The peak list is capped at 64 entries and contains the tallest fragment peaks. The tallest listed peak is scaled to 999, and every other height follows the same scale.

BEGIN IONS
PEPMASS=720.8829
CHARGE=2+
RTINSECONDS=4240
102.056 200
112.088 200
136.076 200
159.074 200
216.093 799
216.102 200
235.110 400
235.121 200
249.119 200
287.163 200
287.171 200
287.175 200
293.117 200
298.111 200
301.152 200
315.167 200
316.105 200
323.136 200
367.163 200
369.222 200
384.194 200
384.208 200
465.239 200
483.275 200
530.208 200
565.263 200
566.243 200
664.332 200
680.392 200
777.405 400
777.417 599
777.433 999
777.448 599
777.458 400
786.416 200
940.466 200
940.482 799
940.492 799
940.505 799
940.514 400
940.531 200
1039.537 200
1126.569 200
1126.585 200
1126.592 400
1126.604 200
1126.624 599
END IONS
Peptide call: TGGVSVYPFTSAVR (prob. 0.90)
Modified residues: none; Chemical formula: C65H101N17O20; Calculated monoisotopic mass: 1439.7409 Da; Precursor error: +7.2 ppm; Matched intensity: 28%; Bond coverage: 6 of 13; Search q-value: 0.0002; Protein match: Peptidase M16C associated domain-containing protein (CHLRE_01g020918v5, A0A2K3E651); Species: Chlamydomonas reinhardtii
Fragment matches: 112.088 is Imm-R-NH3; 136.076 is Imm-Y; 159.074 is b2; 216.102 is b3; 287.171 is a4; 301.152 is int(GGVS); 315.167 is b4; 384.194 is b5-H2O; 664.332 is b7; 777.433 is y7; 940.492 is y8; 1039.537 is y9; 1126.592 is y10

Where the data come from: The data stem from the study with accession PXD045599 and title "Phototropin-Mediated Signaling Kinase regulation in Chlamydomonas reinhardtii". Source species: Chlamydomonas reinhardtii. The protease here was trypsin. Mass spectrometer used: TripleTOF 5600.